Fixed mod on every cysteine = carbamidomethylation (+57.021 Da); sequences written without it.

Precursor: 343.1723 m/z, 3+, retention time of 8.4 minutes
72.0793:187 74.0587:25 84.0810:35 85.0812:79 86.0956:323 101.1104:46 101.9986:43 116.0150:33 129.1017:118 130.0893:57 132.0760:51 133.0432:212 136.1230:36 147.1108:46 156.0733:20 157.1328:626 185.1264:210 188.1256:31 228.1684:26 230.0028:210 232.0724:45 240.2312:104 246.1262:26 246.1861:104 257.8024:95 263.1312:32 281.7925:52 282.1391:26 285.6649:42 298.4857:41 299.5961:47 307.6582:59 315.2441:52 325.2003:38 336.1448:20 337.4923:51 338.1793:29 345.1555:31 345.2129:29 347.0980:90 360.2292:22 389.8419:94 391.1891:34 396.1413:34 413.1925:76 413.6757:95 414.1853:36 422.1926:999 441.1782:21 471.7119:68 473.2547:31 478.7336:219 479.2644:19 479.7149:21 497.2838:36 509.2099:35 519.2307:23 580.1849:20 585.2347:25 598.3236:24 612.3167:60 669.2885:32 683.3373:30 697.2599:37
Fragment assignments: y7 2+ 422.1926, a2 157.1328, imm(L/I) 86.0956, y8 2+ 478.7336, imm(C(cam)) 133.0432, b2 185.1264, imm(V) 72.0793, y1-H2O 129.1017, y7-NH3 2+ 413.6757, internal CAD 347.0980, y7-H2O 2+ 413.1925, y5 612.3167, parent-NH3 3+ 337.4923, y1 147.1108, internal CA 232.0724, y4 497.2838, imm(K-NH3) 84.0810, b3 345.1555, y6 683.3373, y2-H2O 228.1684, y1 2+ 74.0587, y3 360.2292
Peptide call: ALCADHNVK
Certainty: almost certain, 99%
PTMs: only the fixed ones | Molecular formula: C42H70N14O14S | Mass error: +3.3 ppm | Bonds covered: 7 of 8 | Stretches of unproven order: N7-V8

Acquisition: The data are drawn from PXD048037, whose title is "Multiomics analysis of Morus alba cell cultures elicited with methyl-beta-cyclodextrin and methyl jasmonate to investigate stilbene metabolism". The sample material stems from Morus alba. Sample details: material: suspension culture cells; extract: total protein, phenol extraction, tryptic digest; treatment: control (unelicited); time: 24 h. Proteins were cut into peptides with trypsin. Acquired on 6550 iFunnel Q-TOF LC/MS with CID.